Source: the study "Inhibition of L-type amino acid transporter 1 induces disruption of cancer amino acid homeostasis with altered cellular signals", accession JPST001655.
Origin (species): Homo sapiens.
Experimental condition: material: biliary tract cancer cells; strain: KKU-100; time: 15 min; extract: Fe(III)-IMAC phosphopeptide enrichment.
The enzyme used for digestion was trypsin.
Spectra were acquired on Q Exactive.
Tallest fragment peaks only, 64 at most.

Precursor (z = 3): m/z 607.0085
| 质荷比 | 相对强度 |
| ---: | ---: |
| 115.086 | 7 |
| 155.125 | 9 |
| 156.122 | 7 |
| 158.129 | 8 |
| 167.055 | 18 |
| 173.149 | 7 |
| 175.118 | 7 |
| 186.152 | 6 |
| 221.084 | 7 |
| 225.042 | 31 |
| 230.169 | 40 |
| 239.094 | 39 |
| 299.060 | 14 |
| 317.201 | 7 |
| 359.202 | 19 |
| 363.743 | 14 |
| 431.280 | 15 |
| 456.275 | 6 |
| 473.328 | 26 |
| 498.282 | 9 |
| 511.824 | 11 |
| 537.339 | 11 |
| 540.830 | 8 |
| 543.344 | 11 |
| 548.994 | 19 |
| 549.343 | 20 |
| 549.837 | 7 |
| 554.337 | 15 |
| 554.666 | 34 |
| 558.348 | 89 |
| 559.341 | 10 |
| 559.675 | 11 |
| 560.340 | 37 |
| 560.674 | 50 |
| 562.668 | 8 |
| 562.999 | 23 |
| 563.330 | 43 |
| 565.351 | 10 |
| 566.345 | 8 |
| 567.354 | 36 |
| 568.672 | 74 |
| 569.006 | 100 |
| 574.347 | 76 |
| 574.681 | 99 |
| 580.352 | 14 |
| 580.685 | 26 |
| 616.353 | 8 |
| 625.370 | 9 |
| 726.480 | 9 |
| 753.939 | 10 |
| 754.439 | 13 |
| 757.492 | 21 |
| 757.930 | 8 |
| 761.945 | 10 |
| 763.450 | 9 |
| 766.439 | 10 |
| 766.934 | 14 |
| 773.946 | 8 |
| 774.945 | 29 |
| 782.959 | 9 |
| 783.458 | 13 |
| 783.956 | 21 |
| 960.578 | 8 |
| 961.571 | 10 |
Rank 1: [+229.1629]-SRPET[+79.9663]GRPRPK[+229.1629] (fairly high, 90%)
Mods: a TMT 6/10/11-plex tag on the N-terminus, phosphorylation on T5 and a TMT 6/10/11-plex tag on K11
Monoisotopic mass: 1818.0031 Da
Error: +0.3 ppm
Intensity explained: 22%
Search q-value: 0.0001
Residues the ladder does not order: R2-R7, P8-R9, P10-K11
Peaks accounted for: 473.328 y2+; 726.480 y4+; 363.743 y4++; 317.201 b1+; 511.824 y7-H3PO4++; 456.275 b2-NH3+; 498.282 b7-H3PO4++; 574.347 parent-H3PO4+++; 230.169 tag ion; 574.681 parent-H3PO4+++ isotope